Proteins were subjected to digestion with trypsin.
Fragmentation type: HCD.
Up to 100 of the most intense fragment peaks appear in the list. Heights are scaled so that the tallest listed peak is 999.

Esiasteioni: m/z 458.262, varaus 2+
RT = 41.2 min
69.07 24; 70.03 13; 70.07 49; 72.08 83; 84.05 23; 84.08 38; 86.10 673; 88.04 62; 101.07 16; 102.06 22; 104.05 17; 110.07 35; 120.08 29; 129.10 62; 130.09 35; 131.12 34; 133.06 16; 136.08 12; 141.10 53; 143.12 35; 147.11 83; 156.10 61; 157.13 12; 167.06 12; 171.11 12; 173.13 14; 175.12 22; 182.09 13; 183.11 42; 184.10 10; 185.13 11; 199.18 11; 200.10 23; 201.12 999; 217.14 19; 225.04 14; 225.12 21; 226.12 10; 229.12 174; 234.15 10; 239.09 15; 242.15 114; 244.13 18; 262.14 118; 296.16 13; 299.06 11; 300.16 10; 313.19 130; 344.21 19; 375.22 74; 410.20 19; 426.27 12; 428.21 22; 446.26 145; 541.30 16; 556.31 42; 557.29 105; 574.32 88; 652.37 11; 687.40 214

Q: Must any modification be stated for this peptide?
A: No modification to report.

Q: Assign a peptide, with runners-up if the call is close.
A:
1) DIIQALDK (firm, 99%)

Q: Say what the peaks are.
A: 201.12 = a2 | 86.10 = L/I immonium | 687.40 = y6 | 229.12 = b2 | 446.26 = y4 | 313.19 = IQA internal | 262.14 = y2 | 242.15 = IQ internal | 557.29 = y5-NH3 | 574.32 = y5 | 147.11 = y1 | 375.22 = y3 | 88.04 = a1 | 129.10 = y1-H2O | 556.31 = y5-H2O | 84.08 = K-NH3 immonium | 130.09 = y1-NH3 | 200.10 = QA internal | 84.05 = Q-NH3 immonium | 428.21 = QALD internal | 344.21 = y6 2+ | 244.13 = y2-H2O | 541.30 = b5 | 101.07 = Q immonium | 157.13 = AL-CO internal | 426.27 = IIQA internal | 185.13 = AL internal | 300.16 = ALD internal